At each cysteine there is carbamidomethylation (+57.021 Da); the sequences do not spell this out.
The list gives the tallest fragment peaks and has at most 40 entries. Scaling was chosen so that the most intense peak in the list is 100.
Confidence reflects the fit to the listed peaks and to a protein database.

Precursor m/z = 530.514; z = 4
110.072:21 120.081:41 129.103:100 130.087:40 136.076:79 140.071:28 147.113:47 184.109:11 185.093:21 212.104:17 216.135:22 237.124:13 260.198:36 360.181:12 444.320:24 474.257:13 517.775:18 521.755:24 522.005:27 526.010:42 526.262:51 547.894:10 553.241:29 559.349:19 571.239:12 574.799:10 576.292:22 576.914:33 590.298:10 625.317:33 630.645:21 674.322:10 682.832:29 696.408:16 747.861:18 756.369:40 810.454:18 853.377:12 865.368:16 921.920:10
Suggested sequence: QTYSKFDTNSHNHDALLK, 0.99
Neutral mass: 2118.027 Da
Order not fixed by the main ion series: Q1-T2, S4-K5, A15-L16
Matched peaks: 110.072 -> imm(H), 120.081 -> imm(F), 129.103 -> y1-18, 130.087 -> y1-17, 136.076 -> imm(Y), 147.113 -> y1, 212.104 -> b2-18, 216.135 -> int. SK, 260.198 -> y2, 444.320 -> y4, 474.257 -> y8(2+), 517.775 -> y9(2+), 526.010 -> precursor-18(4+), 526.262 -> precursor-17(4+), 559.349 -> y5, 574.799 -> y10(2+), 576.292 -> y15(3+), 590.298 -> b5-18, 625.317 -> y11(2+), 630.645 -> y16(3+), 674.322 -> y12-17(2+), 682.832 -> y12(2+), 696.408 -> y6, 747.861 -> y13-17(2+), 756.369 -> y13(2+), 810.454 -> y7, 853.377 -> b7-17, 865.368 -> b15-17(2+)

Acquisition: The sample under study is from Homo sapiens. Protease for the digest: trypsin. The technique used to fragment the peptides was HCD.